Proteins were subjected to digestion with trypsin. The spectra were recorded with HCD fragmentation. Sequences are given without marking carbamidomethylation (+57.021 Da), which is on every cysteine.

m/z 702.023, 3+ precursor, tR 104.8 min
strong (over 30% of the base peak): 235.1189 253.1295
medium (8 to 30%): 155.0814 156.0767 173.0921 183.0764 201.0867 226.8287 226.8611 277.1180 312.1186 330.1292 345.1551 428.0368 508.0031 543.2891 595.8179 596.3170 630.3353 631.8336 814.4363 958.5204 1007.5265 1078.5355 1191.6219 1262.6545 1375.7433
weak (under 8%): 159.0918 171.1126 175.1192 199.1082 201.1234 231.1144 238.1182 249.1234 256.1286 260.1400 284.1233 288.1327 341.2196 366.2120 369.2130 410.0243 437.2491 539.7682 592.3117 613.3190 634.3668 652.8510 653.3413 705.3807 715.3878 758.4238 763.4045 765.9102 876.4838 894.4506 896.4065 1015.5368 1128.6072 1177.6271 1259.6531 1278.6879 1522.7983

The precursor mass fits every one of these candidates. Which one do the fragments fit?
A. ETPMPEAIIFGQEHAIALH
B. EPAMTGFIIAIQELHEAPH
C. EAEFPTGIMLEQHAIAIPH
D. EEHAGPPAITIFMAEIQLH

Answer: C
Ion types: b and y; matched: 1 for A, 2 for B, 14 for C and 1 for D.

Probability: 99%
Fragment annotation:
y1	156.0767
GI internal	171.1126
a2	173.0921
b2-H2O	183.0764
PT internal	199.1082
b2	201.0867
y2-H2O	235.1189
PTG-H2O internal	238.1182
EF-CO internal	249.1234
y2	253.1295
PTG internal	256.1286
EF internal	277.1180
b3-H2O	312.1186
b3	330.1292
y3	366.2120
PTGI internal	369.2130
y4	437.2491
y16+++	592.3117
y11++	630.3353
y13++	715.3878
y7	758.4238
y14++	765.9102
y15++	814.4363
y9	1015.5368
y10	1128.6072
y11	1259.6531